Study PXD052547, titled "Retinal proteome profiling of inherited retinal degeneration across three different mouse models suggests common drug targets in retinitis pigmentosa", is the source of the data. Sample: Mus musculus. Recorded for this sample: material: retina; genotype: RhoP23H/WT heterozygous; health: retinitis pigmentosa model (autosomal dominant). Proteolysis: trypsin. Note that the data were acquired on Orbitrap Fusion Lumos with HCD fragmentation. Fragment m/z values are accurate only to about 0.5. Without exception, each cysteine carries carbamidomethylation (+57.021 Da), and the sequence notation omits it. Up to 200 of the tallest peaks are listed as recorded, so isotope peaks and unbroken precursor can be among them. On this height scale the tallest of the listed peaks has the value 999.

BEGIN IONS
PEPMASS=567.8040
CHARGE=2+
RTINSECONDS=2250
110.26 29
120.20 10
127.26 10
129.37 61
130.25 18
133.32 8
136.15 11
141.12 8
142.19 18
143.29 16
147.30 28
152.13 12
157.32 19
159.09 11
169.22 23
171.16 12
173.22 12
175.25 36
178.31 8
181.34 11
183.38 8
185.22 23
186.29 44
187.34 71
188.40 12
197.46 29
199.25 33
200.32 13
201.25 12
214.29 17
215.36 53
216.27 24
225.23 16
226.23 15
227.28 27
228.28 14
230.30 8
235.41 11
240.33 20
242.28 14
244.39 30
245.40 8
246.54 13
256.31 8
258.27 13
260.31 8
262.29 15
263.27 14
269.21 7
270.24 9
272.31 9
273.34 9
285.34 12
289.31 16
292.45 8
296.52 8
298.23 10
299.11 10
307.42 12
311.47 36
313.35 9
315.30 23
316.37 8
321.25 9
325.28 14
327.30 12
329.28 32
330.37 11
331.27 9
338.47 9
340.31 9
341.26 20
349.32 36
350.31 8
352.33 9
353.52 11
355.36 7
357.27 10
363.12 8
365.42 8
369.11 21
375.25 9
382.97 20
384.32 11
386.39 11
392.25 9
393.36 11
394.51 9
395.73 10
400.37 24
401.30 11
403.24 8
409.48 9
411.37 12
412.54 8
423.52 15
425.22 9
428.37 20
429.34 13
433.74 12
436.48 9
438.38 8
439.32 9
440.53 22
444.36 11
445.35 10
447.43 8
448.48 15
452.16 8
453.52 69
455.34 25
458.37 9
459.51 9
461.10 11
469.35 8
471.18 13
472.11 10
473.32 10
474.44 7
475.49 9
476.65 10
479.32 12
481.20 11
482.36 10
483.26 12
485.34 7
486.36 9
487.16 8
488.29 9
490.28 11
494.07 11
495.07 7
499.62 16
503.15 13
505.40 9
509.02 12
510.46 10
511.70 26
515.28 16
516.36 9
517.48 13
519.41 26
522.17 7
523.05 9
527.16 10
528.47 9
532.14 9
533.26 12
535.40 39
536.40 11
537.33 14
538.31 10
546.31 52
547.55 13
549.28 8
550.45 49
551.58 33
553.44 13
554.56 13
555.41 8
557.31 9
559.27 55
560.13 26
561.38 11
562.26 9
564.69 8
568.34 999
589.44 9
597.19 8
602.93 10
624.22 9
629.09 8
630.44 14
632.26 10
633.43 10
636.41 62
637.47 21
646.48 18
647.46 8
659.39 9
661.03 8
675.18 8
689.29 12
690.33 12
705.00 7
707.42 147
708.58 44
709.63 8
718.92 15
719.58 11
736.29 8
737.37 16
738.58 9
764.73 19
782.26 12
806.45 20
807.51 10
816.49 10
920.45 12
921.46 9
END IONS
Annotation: 147.30 y1 +K; 262.29 y2 +N(deam); 349.32 y3 +S; 448.48 y4 +V; 535.40 y5 +S; 636.41 y6 +T; 707.42 y7 +A; 806.45 y8 +V; 215.36 b2 +LT; 329.28 b3 +N; 428.37 b4 +V; 411.37 b4-NH3; 187.34 a2; 400.37 a4; 559.27 prec-H2O(2+); 350.31 y3 13C; 536.40 y5 13C; 637.47 y6 13C; 708.58 y7 13C; 807.51 y8 13C
Best candidate: LTNVATSVSN(deam)K
Match confidence: 0.99
Mods: deamidation on N10
Formula: C47H83N13O19
Explained intensity: 17%
Cleavages seen: 9 of 10
Measured neutral mass: 1133.593 Da
Stretches of unproven order: L1-T2